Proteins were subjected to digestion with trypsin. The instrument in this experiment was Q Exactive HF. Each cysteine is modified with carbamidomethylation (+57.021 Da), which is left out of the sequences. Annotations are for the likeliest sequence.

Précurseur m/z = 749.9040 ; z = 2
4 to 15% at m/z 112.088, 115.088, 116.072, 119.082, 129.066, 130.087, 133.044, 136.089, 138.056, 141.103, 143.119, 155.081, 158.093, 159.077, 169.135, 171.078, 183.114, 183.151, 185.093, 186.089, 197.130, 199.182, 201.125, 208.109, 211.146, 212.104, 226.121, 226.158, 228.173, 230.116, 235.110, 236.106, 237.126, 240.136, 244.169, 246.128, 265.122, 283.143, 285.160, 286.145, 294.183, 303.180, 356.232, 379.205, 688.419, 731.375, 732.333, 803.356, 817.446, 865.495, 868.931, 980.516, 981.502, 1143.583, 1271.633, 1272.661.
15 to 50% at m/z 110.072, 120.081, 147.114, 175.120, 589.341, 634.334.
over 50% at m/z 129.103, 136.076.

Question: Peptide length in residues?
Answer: Residues: 12.

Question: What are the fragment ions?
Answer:
ion	m/z
y1 +K	147.11
y3 +TM	379.21
y5 +PI	589.34
y6 +V	688.42
y7 +E	817.45
y8 +Y	980.52
y9 +Y	1143.58
y10 +Q	1271.63
b2 +VK	228.17
b3 +Q	356.23
y1-H2O	129.10
y1-NH3	130.09
b2-NH3	211.15
immonium Y	136.08

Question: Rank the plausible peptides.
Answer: VKQYYEVPITMK (0.99)